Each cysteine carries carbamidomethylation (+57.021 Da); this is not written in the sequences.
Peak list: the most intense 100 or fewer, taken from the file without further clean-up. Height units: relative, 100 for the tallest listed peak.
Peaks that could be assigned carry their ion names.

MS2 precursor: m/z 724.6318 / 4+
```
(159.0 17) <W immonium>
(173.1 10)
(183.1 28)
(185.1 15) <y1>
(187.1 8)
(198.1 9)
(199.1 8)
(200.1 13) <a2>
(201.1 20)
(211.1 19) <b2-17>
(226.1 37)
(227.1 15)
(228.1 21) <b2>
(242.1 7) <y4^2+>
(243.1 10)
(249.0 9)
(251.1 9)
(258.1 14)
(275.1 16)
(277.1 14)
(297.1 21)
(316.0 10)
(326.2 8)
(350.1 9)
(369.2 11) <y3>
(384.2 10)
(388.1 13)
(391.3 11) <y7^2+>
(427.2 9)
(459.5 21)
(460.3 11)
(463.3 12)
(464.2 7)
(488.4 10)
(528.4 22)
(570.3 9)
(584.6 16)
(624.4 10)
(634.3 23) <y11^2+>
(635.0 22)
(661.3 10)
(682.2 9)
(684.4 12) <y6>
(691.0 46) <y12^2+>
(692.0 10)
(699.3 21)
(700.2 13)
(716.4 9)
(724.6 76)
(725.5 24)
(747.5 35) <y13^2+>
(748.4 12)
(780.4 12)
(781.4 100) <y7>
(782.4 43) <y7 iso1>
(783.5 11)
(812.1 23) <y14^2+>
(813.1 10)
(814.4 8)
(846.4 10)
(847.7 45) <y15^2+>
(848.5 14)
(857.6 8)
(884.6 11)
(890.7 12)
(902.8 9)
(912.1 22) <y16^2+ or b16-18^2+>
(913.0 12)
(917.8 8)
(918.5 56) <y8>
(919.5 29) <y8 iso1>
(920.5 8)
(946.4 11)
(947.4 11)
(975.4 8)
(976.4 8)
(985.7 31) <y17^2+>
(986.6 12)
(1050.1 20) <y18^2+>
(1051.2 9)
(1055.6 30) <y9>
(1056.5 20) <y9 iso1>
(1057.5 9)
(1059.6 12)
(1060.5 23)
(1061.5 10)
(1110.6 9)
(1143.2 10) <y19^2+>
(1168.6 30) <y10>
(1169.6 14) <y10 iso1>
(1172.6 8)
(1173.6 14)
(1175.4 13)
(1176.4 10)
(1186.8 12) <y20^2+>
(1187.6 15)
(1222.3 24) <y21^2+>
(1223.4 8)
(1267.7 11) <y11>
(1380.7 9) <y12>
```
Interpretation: LNPQASWEFEAEILVLHHPTTISPR(+10)
Conf.: 99%
Molecular formula: C126[13C]6H201N31[15N]4O38 | Calculated mass: 2894.4954 Da | Precursor mass error: +0.9 ppm | Explained intensity: 45% | Bond coverage: 19 of 24 | Measured neutral mass: 2894.498 Da | Order not fixed by the main ion series: L1-N2, P3-Q4, F9-E10, S23-P24

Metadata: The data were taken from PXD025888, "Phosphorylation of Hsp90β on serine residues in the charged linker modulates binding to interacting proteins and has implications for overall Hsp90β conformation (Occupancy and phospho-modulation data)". Sampled organism(s): Homo sapiens. The data come from Orbitrap Fusion. Fragment masses are of low resolution, good to about 0.5 m/z.